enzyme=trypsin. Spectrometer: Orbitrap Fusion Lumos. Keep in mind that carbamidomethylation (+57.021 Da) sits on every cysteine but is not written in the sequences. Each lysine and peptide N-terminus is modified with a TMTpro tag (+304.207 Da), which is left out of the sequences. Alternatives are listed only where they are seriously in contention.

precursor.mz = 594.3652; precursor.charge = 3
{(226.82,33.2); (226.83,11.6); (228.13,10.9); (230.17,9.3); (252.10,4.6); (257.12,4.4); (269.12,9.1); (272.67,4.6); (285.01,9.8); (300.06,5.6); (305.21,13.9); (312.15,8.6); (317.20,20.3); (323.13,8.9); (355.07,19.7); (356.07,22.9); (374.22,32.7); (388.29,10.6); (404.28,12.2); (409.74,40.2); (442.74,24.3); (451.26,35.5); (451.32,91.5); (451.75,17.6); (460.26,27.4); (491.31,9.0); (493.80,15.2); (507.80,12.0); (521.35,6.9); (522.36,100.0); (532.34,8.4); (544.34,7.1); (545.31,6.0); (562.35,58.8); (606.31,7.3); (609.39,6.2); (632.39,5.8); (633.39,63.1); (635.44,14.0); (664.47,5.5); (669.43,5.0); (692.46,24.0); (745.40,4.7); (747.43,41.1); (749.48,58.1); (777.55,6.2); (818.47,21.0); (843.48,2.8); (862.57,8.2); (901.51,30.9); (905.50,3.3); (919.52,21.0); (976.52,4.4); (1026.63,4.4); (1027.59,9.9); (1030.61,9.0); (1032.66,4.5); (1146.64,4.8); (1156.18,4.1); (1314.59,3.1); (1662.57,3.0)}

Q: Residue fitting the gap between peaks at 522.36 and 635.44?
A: Peak-to-peak difference 113.08; matches leucine or isoleucine (L/I), residue mass 113.08.

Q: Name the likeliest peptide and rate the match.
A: VSAANATLGGLAK, confident

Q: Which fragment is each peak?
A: 522.36 y2; 451.32 y1; 633.39 b4; 562.35 b3; 749.48 y5; 747.43 b5; 901.51 b7-18; 692.46 y4; 919.52 b7; 818.47 b6; 635.44 y3; 305.21 cleaved tag; 404.28 b1; 228.13 int(LGG); 491.31 b2; 862.57 y6; 544.34 b3-18; 1146.64 b10; 257.12 int(AAN)